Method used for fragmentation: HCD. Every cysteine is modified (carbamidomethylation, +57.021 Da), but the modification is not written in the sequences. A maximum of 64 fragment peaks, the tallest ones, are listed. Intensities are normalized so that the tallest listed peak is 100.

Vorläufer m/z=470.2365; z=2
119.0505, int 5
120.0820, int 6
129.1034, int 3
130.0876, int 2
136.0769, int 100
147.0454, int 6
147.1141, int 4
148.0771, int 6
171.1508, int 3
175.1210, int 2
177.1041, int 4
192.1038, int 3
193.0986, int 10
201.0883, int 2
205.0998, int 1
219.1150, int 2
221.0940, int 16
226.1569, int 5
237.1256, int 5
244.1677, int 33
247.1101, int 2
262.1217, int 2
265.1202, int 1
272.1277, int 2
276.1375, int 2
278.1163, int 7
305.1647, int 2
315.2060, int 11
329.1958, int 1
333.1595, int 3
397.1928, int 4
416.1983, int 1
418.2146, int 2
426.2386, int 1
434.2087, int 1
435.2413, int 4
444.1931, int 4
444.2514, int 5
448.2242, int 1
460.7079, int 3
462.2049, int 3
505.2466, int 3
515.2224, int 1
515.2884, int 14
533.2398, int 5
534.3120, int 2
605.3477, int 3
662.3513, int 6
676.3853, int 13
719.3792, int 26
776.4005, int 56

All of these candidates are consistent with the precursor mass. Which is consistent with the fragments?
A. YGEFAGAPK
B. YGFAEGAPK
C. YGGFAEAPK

C, sequence YGGFAEAPK. A count of matched b and y ions gives 6 for A, 6 for B and 10 for C.

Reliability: 99%
Peak identities:
Imm-F 120.0820
y1-H2O 129.1034
y1-NH3 130.0876
Imm-Y 136.0769
y1 147.1141
int. GF-CO 177.1041
a2 193.0986
int. AE 201.0883
int. GF 205.0998
int. FA 219.1150
b2 221.0940
y2-H2O 226.1569
y2 244.1677
int. GGF 262.1217
int. AEA 272.1277
int. GFA 276.1375
b3 278.1163
y3 315.2060
int. GGFA 333.1595
y4-H2O 426.2386
y4 444.2514
y5 515.2884
y6 662.3513
y7 719.3792
y8 776.4005